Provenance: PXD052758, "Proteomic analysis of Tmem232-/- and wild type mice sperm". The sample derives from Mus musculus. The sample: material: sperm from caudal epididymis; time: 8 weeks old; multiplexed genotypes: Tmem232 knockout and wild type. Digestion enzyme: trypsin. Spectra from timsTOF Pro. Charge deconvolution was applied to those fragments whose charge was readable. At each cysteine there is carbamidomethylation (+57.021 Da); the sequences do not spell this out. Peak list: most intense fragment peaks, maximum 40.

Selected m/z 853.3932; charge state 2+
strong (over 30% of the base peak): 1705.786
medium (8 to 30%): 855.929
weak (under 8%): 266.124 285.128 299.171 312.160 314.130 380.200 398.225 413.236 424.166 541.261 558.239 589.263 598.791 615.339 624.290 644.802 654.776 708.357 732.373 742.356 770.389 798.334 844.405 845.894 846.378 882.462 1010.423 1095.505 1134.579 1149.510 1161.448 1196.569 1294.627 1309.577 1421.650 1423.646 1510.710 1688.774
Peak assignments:
- 654.776: y11++
- 1421.650: y12
- 398.225: b3
- 558.239: b4
- 1161.448: b9
- 1705.786: prec
Suggested sequence: HFICEGCEQLLSGR (probable)
Chemical formula: C71H112N22O23S2 | Calculated mass: 1704.7712 Da | Error: +0.4 ppm | Intensity explained: 60% | Organism: Mus musculus